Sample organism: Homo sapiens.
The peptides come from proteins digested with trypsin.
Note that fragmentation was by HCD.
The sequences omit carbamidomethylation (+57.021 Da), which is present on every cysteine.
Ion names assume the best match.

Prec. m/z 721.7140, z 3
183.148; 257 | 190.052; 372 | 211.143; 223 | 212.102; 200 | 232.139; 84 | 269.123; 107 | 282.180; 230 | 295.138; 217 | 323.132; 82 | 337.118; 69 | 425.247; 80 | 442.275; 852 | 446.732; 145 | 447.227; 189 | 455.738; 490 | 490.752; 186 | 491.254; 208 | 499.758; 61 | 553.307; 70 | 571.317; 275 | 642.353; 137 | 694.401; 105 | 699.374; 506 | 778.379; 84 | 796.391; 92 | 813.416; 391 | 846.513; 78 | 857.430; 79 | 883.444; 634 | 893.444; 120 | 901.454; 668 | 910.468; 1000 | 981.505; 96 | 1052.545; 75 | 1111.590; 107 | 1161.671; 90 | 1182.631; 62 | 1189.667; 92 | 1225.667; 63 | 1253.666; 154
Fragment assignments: 232.139 [y2 +GR], 442.275 [y4 +PL], 571.317 [y5 +E], 642.353 [y6 +A], 699.374 [y7 +G], 813.416 [y8 +N], 910.468 [y9 +P], 455.738 [y9 2+], 981.505 [y10 +A], 491.254 [y10 2+], 1052.545 [y11 +A], 190.052 [b1 +[Acetyl]-M[Oxidation]], 337.118 [b2 +F], 901.454 [b7], 499.758 [b8 2+ +P], 1111.590 [b9 +L], 1182.631 [b10 +A], 1253.666 [b11 +A], 425.247 [y4-NH3], 553.307 [y5-H2O], 796.391 [y8-NH3], 893.444 [y9-NH3], 446.732 [y9-H2O 2+], 447.227 [y9-NH3 2+], 883.444 [b7-H2O], 490.752 [b8-H2O 2+], 1189.667 [b11-CH4SO], 1225.667 [a11], 183.148 [internal PL-CO], 211.143 [internal PL], 212.102 [internal PN], 269.123 [internal PNG], 282.180 [internal PLA]
Best match: [Acetyl]-M[Oxidation]FPRPLTPLAAPNGAEPLGR (very high, 99%)
Theoretical neutral mass: 2162.1306 Da
Mass error: -4.8 ppm
Bonds covered: 13 of 19
Source protein: Carbohydrate sulfotransferase 14 (CHST14, Q8NCH0)
Neutral mass: 2162.120 Da
Residues whose order the peaks leave open: P3-T7, P17-L18, G19-R20